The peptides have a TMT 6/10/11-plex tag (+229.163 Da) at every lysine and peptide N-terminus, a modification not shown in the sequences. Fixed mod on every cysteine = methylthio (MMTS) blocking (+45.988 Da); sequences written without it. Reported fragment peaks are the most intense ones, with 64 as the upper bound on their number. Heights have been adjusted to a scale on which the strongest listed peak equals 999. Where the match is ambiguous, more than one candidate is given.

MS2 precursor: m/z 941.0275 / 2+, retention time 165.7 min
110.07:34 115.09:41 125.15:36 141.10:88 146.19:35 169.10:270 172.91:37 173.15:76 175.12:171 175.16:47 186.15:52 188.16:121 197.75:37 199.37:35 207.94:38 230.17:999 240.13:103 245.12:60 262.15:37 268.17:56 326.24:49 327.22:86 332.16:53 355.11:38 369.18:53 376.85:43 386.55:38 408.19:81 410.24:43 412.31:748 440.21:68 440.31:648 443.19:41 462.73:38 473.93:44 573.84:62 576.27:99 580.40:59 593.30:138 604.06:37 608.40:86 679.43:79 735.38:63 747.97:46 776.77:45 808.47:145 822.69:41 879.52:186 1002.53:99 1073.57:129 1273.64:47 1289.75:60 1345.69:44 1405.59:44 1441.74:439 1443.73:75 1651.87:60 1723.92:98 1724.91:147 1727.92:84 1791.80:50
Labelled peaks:
ion	m/z
y1	175.12
y2	262.15
y5	593.30
y7	735.38
y10	1002.53
y11	1073.57
y15	1441.74
b1	327.22
b2	440.31
b4	608.40
b5	679.43
b6	808.47
b7	879.52
y2-NH3	245.12
y3-NH3	408.19
y5-NH3	576.27
a2	412.31
a4	580.40
internal-PA-CO	141.10
internal-PA	169.10
internal-PAA	240.13
internal-PAV	268.17
internal-PAY	332.16
internal-PAAE	369.18
internal-PAVAA	410.24
internal-PAAEA	440.21
tag ion	230.17
Proposed peptides: {"PLPAAEAPAVAAPAYSR": 0.99}
Error: +2.4 ppm | Matched intensity: 74% | Backbone bonds with an ion: 10 of 16 | Stretches of unproven order: P3-A4, P8-V10, P13-Y15

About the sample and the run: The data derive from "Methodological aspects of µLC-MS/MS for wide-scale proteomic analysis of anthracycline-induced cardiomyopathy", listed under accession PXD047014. Origin (species): Oryctolagus cuniculus. The sample: strain: New Zealand White; material: left ventricular myocardium; tmt channels: daunorubicin-treated and saline control, 3 animals each. Proteins were cut into peptides with trypsin. MS instrument: Q Exactive | fragmentation: HCD.